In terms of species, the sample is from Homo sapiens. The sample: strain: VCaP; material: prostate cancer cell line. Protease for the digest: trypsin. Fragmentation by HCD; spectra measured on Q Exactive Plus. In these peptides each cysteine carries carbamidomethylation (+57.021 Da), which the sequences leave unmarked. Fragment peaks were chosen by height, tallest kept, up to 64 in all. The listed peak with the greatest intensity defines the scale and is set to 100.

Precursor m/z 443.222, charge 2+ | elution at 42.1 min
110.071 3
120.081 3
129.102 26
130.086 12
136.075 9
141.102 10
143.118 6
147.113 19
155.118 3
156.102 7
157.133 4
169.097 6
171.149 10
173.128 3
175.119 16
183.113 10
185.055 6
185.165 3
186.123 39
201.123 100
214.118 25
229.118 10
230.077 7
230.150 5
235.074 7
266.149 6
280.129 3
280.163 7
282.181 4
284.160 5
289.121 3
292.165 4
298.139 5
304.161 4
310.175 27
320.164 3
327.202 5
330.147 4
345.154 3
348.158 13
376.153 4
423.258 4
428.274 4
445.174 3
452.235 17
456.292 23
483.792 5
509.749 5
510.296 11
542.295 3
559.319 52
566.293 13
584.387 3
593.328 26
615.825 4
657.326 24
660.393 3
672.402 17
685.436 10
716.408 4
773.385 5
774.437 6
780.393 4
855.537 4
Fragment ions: 147.113 -> y1, 310.175 -> y2, 423.258 -> y3, 510.296 -> y4, 657.326 -> y5, 229.118 -> b2, 376.153 -> b3, 129.102 -> y1-H2O, 130.086 -> y1-NH3, 292.165 -> y2-H2O, 593.328 -> y5-CH4SO, 320.164 -> y5-H2O^2+, 445.174 -> b4-H2O, 201.123 -> a2, 348.158 -> a3, 136.075 -> Imm-Y
Peptide matches: {"DIM[+15.9949]SIYK": "99%"}
Calculated mass: 884.4314 Da | Share of listed intensity explained: 42% | Bonds covered: 5 of 6 | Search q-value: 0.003 | Protein's organism: Homo sapiens | Residues the ladder does not order: D1-I2